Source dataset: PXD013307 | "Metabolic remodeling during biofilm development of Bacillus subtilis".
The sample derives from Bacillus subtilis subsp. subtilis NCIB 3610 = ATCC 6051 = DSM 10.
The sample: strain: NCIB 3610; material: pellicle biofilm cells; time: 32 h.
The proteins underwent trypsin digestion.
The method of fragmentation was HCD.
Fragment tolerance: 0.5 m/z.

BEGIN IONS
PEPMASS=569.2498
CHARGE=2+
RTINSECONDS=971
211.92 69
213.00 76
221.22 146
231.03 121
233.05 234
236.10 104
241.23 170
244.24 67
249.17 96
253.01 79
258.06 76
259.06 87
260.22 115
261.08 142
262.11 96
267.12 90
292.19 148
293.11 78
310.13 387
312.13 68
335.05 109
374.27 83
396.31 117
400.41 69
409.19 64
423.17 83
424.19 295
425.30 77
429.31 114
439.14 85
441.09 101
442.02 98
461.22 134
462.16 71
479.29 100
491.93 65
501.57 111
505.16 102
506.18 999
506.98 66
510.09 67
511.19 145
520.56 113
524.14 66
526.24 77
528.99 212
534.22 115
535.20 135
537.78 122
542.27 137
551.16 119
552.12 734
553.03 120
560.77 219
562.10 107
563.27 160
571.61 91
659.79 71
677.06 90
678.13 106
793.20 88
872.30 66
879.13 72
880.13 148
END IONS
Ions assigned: 260.22 = y2 +LK; 374.27 = y3 +N; 259.06 = b2 +EE; 241.23 = b2-H2O; 231.03 = a2; 461.22 = y4 or b4
Interpretation: EESDDTSNLK
How sure: strong, 90%
Molecular formula: C44H72N12O23; Calculated monoisotopic mass: 1136.4833 Da; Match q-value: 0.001; Measured neutral mass: 1136.485 Da